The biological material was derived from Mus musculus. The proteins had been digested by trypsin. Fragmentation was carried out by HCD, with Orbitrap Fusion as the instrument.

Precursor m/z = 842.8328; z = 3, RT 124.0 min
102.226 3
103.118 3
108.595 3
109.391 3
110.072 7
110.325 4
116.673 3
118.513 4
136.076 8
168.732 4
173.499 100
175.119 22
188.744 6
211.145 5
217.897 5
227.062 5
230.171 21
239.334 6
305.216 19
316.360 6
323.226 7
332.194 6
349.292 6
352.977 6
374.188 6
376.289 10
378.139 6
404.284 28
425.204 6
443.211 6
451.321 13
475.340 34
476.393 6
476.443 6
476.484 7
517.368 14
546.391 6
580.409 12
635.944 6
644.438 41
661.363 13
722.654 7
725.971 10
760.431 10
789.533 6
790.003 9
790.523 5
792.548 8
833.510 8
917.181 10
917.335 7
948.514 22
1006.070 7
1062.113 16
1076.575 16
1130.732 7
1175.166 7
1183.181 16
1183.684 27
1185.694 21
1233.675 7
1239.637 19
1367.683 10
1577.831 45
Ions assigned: 175.119 = y1+ | 661.363 = y7+ | 760.431 = y8+ | 948.514 = y10+ | 1076.575 = y11+ | 1239.637 = y12+ | 1367.683 = y13+ | 1577.831 = y15+ | 1062.113 = y17++ | 404.284 = b1+ | 517.368 = b2+ | 475.340 = b3++ | 580.409 = b5++ | 644.438 = b6++ | 725.971 = b7++ | 790.003 = b8++ | 833.510 = b9++ | 376.289 = a1+ | 211.145 = internal-PL | 136.076 = Y immonium | 305.216 = whole tag
Match: [TMTpro]-VIK[TMTpro]PLQYQSTVASGTVAR (99%)
Modifications: a TMTpro tag on the N-terminus and a TMTpro tag on K3
Mass error: -2.4 ppm
Explained intensity: 48%
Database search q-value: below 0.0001
Precursor neutral mass: 2525.477 Da